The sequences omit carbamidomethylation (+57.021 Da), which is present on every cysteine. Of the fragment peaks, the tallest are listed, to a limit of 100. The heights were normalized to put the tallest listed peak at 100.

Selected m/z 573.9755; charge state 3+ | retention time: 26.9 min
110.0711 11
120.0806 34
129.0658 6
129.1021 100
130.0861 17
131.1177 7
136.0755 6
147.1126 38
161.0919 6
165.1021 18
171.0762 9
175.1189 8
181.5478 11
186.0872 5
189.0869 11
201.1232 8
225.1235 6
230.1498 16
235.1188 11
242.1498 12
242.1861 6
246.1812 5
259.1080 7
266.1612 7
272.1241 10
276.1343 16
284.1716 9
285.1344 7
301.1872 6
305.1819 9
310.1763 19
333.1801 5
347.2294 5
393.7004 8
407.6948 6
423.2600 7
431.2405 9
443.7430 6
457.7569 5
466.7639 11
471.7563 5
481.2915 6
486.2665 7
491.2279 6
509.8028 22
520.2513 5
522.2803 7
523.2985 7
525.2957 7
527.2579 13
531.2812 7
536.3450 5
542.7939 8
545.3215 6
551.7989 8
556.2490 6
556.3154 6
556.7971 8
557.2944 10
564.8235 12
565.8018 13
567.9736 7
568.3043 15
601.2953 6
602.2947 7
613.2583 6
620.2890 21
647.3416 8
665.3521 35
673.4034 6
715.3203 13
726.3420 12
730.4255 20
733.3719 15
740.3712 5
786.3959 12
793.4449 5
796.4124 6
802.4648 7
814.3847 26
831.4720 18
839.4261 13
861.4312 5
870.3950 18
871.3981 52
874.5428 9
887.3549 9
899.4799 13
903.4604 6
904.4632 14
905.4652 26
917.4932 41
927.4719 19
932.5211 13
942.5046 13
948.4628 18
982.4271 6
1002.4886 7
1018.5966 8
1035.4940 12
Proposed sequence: APSRN[Deamidated]GMVLKPHFHK
Confidence: 95%
Modifications: deamidation on N5
Precursor error: +0.5 ppm
Intensity explained: 32%
Bonds covered: 9 of 14
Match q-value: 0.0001
Species: Homo sapiens
What each peak is:
m/z 110.0711: Imm-H
m/z 120.0806: Imm-F
m/z 129.1021: y1-18
m/z 130.0861: y1-17
m/z 147.1126: y1
m/z 266.1612: y2-18
m/z 284.1716: y2
m/z 333.1801: y5^2
m/z 407.6948: b8^2
m/z 431.2405: y3
m/z 527.2579: b5
m/z 567.9736: p-18^3
m/z 568.3043: y4
m/z 665.3521: y5
m/z 715.3203: b7
m/z 786.3959: a8
m/z 793.4449: y6
m/z 814.3847: b8
m/z 899.4799: a9
m/z 927.4719: b9

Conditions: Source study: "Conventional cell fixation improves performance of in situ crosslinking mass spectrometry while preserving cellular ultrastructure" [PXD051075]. The study covers Escherichia coli and Homo sapiens. Sample conditions: strain: A549; material: cells; treatment: no fixation; dose: 1 mM labeling reagent; time: 30 min labeling; medium: Ham's F-12K with 10% FBS. Digestion of the proteins employed trypsin. Acquisition: HCD on Orbitrap Eclipse.